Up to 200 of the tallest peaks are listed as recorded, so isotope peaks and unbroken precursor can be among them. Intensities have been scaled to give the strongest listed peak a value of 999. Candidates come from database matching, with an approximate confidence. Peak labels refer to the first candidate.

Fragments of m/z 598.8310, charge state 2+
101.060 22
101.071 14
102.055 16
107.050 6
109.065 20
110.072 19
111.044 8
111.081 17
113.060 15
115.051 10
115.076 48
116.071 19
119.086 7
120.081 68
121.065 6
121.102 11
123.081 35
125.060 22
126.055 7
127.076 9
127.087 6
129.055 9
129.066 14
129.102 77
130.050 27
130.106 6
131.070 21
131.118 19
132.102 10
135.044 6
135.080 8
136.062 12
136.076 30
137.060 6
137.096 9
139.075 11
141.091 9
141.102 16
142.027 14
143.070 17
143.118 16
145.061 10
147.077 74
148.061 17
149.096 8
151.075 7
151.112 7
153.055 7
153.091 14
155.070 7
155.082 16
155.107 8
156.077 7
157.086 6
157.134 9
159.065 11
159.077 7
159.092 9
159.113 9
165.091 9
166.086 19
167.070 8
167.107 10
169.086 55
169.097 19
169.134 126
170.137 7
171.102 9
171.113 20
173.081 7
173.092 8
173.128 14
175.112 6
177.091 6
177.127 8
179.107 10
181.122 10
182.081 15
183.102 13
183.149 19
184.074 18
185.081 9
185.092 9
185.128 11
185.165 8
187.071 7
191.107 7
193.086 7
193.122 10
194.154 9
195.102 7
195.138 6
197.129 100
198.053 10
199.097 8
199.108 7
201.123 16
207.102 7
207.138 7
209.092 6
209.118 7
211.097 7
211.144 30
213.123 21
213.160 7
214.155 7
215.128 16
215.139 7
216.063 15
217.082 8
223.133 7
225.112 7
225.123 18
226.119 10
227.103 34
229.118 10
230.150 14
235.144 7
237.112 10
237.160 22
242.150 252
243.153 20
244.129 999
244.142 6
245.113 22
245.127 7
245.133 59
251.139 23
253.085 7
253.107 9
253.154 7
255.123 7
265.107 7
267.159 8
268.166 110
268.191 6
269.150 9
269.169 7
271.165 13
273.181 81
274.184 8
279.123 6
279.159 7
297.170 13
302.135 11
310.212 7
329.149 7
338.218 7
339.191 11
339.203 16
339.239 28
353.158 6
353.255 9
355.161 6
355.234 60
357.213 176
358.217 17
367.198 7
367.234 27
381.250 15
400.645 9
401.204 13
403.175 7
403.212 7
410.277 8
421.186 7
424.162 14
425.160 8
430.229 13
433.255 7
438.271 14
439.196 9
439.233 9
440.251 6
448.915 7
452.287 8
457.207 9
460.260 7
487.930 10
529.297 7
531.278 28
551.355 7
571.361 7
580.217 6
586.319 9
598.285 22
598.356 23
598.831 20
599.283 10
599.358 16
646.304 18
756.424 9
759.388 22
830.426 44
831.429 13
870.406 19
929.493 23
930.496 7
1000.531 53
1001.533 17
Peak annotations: 148.06 is y1, 245.11 is y2, 302.14 is y3, 430.23 is y4, 531.28 is y5, 646.30 is y6, 759.39 is y7, 830.43 is y8, 929.49 is y9, 1000.53 is y10, 197.13 is b2, 268.17 is b3, 367.23 is b4, 438.27 is b5, 551.36 is b6, 130.05 is y1-H2O, 227.10 is y2-H2O, 169.13 is a2, 339.24 is a4, 410.28 is a5, 598.83 is precursor 2+, 102.06 is Imm-E, 170.14 is a2 isotope, 269.17 is b3 isotope, 831.43 is y8 isotope, 930.50 is y9 isotope, 1001.53 is y10 isotope
Proposed sequence: PVAVALDTKGPE
Reliability: confident, 99%
Intensity explained: 18%
Backbone bonds with an ion: 10 of 11
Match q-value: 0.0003
Source protein: Pyruvate kinase PKM (Pkm, P52480)
Protein positions: 107-118
Measured neutral mass: 1195.647 Da

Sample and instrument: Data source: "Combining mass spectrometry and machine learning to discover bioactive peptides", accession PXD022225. Species of origin: Mus musculus. Recorded for this sample: material: brain; strain: C57BL/KS; genotype: Lepr db/+; health: lean control; time: age 15 weeks. Was there a digestion step? No, the peptides were measured without protease treatment. Note that fragmentation was by HCD.